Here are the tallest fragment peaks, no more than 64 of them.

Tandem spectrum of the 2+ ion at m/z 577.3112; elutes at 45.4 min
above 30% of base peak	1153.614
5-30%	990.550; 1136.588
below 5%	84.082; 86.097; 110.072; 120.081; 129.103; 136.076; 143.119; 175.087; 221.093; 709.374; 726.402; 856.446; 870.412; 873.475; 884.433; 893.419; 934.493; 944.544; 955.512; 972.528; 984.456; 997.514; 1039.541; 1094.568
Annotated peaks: 884.433 is y7 | 997.514 is y8 +L | 726.402 is b6 | 873.475 is b7 +F | 972.528 is b8 +V | 709.374 is b6-17 | 856.446 is b7-17 | 955.512 is b8-17 | 944.544 is a8 | 1153.614 is prec | 86.097 is L/I immonium | 120.081 is F immonium | 136.076 is Y immonium
Possible identities:
#1 RLENGRFVY (90%)
Mods: none; Formula: C52H80N16O14; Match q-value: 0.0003; Protein: Transcriptional enhancer factor TEF-5 (TEAD3, Q99594); Measured neutral mass: 1152.608 Da

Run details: Material from Homo sapiens was analysed. The peptides went into the measurement without being digested by a protease. These spectra were measured on orbitrap.